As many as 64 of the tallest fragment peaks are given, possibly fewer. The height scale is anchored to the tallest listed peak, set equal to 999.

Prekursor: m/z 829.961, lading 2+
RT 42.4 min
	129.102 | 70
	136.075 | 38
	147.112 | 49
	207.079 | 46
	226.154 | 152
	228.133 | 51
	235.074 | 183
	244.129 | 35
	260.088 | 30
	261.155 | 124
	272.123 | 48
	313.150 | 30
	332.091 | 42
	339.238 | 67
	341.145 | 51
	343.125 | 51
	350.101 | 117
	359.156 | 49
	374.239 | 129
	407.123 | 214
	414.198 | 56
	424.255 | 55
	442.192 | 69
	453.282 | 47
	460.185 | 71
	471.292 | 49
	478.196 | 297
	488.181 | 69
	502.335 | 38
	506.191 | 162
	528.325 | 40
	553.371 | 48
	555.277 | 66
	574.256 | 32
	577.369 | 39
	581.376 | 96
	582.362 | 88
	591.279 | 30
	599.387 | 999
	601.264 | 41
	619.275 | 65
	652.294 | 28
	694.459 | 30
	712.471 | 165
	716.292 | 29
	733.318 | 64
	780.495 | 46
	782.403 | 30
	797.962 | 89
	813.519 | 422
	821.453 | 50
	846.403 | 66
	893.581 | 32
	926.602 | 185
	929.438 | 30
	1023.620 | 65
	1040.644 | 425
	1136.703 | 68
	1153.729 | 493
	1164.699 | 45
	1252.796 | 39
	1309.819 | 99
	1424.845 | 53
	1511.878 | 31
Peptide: M(ox)SDGVLNITLPKLNK
Estimated probability: 0.99
Runners-up: nothing close
Intensity explained: 89%
Bond coverage: 14 of 14
Order not fixed by the main ion series: none
Fragment annotation:
y1-H2O+: 129.10
y1+: 147.11
a2+: 207.08
internal PK: 226.15
internal LN: 228.13
b2+: 235.07
y2-NH3+: 244.13
internal SDG: 260.09
y2+: 261.16
internal DGV: 272.12
b3-H2O+: 332.09
internal LPK: 339.24
b4-CH4SO+: 343.13
b3+: 350.10
internal SDGV: 359.16
y3+: 374.24
b4+: 407.12
b5-CH4SO+: 442.19
internal PKLN: 453.28
a5+: 478.20
b5-H2O+: 488.18
y4+: 502.34
b5+: 506.19
b6-CH4SO+: 555.28
y10++: 577.37
y5-NH3+: 582.36
a6+: 591.28
y5+: 599.39
b6-H2O+: 601.26
b6+: 619.28
y6+: 712.47
b7-NH3+: 716.29
b7+: 733.32
b8-CH4SO+: 782.40
p-CH4SO++: 797.96
y7+: 813.52
p-NH3++: 821.45
b8+: 846.40
y8+: 926.60
b9-H2O+: 929.44
y9-NH3+: 1023.62
y9+: 1040.64
y10-NH3+: 1136.70
y10+: 1153.73
y11+: 1252.80
y12+: 1309.82
y13+: 1424.85
y14+: 1511.88

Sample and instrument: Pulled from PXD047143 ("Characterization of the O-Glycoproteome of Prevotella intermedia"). The specimen is from Prevotella intermedia ATCC 25611 = DSM 20706. Experimental condition: strain: ATCC 25611. The digesting enzyme was trypsin. Data were collected on Orbitrap Fusion Lumos.